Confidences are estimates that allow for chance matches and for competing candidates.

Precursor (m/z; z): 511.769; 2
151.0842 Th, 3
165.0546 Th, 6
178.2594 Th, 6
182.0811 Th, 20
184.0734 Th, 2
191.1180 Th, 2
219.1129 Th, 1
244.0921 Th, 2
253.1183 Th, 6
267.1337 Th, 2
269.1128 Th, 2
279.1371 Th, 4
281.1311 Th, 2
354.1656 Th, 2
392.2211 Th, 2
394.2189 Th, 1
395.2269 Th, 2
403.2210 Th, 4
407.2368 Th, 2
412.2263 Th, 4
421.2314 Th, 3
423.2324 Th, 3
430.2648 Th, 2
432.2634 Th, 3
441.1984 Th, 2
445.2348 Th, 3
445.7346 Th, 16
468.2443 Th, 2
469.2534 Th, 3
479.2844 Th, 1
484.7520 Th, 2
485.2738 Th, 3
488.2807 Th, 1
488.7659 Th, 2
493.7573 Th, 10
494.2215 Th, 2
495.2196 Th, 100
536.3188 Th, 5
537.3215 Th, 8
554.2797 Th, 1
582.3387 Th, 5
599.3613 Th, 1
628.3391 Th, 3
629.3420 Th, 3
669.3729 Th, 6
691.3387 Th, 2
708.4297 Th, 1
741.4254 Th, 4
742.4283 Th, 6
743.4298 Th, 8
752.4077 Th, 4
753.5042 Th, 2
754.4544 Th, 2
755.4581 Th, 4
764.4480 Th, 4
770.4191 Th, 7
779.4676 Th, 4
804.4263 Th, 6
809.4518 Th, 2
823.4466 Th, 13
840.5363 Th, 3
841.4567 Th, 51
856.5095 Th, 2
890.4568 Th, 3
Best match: AFIHISTAY
Assignment confidence: 99%
Modifications: none; Calculated mass: 1021.5233 Da; Intensity explained: 37%; From protein: Fatty acyl-CoA reductase 2 (FAR2, Q96K12); Location: 147-155; Neutral mass: 1021.523 Da; Order not shown by the fragments: A1-F2
Peak annotations: 841.4567 b8, 182.0811 y1, 823.4466 b8-H2O, 770.4191 b7, 804.4263 y7, 742.4283 a7, 669.3729 b6, 253.1183 y2, 582.3387 b5, 752.4077 b7-H2O, 412.2263 b8-H2O++, 469.2534 b4, 421.2314 b8++, 441.1984 y4, 354.1656 y3, 691.3387 y6, 191.1180 a2, 219.1129 b2, 554.2797 y5

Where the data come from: The biological material was derived from Homo sapiens. Experimental condition: material: brain tumor tissue; clinical group: medulloblastoma; extract: HLA class I immunoprecipitation (W6/32). These peptides were analyzed without prior protease digestion. Spectra from Orbitrap Fusion Lumos, fragmentation method CID.